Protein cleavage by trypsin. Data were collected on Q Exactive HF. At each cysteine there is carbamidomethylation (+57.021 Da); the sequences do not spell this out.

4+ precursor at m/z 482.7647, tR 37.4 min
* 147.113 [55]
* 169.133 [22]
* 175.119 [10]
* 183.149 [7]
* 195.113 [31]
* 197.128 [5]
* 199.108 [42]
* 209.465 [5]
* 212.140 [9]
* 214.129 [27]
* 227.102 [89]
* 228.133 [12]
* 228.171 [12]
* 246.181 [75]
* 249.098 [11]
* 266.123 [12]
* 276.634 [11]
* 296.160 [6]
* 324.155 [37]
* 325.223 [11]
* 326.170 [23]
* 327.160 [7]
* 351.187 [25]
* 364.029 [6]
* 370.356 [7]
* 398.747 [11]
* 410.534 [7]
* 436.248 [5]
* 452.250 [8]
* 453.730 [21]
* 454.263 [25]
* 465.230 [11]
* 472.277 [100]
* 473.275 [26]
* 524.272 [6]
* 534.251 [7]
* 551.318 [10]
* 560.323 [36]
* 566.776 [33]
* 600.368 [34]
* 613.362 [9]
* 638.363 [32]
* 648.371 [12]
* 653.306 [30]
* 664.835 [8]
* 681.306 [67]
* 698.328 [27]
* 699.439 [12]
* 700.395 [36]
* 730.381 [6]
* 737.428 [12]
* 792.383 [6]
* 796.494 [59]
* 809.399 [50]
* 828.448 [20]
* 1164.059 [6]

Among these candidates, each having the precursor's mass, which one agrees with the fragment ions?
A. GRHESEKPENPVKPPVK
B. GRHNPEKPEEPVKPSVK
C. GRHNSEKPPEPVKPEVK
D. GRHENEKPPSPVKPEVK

C - GRHNSEKPPEPVKPEVK. In terms of matched b and y ions, the counts are 4 for A, 5 for B, 18 for C and 12 for D.

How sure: 0.99
Matched peaks: 147.113 = y1 | 169.133 = PV-CO internal | 195.113 = PP internal | 197.128 = PV internal | 199.108 = PE-CO internal | 214.129 = b2 | 227.102 = PE internal | 228.171 = y2-H2O | 246.181 = y2 | 276.634 = b5²⁺ | 324.155 = PPE internal | 325.223 = PVK internal | 326.170 = EPV internal | 351.187 = b3 | 398.747 = y7²⁺ | 410.534 = b11³⁺ | 452.250 = EKPP internal | 453.730 = b8²⁺ | 454.263 = y4-H2O | 465.230 = b4 | 472.277 = y4 | 534.251 = b5-H2O | 551.318 = y10-H2O²⁺ | 560.323 = y10²⁺ | 566.776 = b10²⁺ | 600.368 = y5 | 648.371 = PPEPVK internal | 653.306 = a6 | 664.835 = b12²⁺ | 681.306 = b6 | 699.439 = y6 | 792.383 = b7-NH3 | 796.494 = y7 | 809.399 = b7